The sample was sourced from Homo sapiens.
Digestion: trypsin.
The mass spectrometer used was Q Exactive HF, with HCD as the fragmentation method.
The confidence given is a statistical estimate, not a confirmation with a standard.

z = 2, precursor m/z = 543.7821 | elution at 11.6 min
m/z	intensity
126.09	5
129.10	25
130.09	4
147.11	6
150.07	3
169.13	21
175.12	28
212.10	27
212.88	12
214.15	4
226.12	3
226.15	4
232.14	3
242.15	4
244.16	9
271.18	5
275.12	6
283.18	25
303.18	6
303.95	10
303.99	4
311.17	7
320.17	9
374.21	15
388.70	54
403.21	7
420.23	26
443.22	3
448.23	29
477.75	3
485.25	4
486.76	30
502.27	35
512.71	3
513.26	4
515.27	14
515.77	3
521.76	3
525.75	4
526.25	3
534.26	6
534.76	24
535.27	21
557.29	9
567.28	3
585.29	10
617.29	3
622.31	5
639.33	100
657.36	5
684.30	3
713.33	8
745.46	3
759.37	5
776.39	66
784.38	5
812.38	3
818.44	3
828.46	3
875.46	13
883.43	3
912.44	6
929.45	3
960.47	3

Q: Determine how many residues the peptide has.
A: Residues: 10.

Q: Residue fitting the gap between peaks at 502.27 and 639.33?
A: Observed 137.06, residue mass 137.06, matched to histidine (H).

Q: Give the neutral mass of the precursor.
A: Take the m/z, subtract 1.00728, multiply what remains by 2, and you get 1085.550 Da.

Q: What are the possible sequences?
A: GGPVHHQAQR
Match confidence: near certain
Runners-up: none

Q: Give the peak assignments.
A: y5 = 639.33; y6 = 776.39; y6^2 = 388.70; y4 = 502.27; y8^2 = 486.76; b5 = 448.23; y1 = 175.12; b3 = 212.10; a5 = 420.23; a4 = 283.18; precursor-NH3^2 = 535.27; y3 = 374.21; y9^2 = 515.27; y7 = 875.46; b6 = 585.29; a6 = 557.29; y5^2 = 320.17; b4 = 311.17; b9 = 912.44; y2 = 303.18; internal HH = 275.12; b8 = 784.38; y5-NH3 = 622.31; y6-NH3 = 759.37; y4-NH3 = 485.25; b6-H2O = 567.28

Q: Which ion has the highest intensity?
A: The ion y5 accounts for m/z 639.33: the last 5 residues (HQAQR), charge 1+.

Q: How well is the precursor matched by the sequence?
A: Calculation gives m/z 543.7812, hence an error of +1.6 ppm.